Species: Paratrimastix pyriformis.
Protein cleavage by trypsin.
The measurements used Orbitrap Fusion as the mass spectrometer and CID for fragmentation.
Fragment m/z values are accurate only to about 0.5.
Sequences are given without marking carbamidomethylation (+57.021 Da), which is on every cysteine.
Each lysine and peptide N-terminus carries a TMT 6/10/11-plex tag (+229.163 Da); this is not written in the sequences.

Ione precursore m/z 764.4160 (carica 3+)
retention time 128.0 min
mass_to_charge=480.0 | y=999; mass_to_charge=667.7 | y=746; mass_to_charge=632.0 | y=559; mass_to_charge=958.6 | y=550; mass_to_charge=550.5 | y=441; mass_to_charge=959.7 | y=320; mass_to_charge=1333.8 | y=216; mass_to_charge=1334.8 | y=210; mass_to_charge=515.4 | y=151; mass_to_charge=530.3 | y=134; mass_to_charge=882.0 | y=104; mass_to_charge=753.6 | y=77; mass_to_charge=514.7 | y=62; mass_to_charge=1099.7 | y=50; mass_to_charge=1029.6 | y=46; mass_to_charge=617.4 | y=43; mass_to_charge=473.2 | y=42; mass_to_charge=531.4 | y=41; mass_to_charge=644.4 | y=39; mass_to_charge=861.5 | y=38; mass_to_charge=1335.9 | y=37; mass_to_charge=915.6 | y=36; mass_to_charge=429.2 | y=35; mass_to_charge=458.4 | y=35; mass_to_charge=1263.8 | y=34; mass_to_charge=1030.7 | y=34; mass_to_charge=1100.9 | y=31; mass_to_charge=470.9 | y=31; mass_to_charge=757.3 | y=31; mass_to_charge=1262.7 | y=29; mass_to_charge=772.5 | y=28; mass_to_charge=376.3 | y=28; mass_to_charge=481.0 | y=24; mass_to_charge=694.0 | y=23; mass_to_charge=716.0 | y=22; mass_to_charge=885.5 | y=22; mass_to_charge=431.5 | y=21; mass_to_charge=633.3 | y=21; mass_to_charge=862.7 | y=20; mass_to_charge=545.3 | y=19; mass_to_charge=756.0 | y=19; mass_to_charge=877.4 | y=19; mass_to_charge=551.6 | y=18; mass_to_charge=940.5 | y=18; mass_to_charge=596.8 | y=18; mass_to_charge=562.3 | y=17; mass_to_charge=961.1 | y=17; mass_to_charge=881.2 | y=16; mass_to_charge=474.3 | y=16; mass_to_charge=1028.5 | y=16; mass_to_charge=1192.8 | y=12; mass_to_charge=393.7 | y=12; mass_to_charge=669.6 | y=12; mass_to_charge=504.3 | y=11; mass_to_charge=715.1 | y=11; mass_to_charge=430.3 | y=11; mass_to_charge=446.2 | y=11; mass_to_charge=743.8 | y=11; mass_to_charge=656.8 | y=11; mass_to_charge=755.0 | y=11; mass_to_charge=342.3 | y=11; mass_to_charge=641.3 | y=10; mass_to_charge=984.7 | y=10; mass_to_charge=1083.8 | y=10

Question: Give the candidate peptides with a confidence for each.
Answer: DLEQAELAYAPPFSGPK
Confidence: very strong, 99%

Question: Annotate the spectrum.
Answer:
  376.3 y1
  473.2 y2
  530.3 y3
  617.4 y4
  861.5 y6
  431.5 y6++
  958.6 y7
  480.0 y7++
  1029.6 y8
  515.4 y8++
  1263.8 y10
  753.6 y12++
  458.4 b2
  915.6 b6
  1099.7 b8
  550.5 b8++
  1262.7 b9
  632.0 b9++
  1333.8 b10
  667.7 b10++
  716.0 b11++
  474.3 y2 isotope
  531.4 y3 isotope
  862.7 y6 isotope
  959.7 y7 isotope
  1030.7 y8 isotope
  1334.8 b10 isotope

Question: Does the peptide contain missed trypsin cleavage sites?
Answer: None.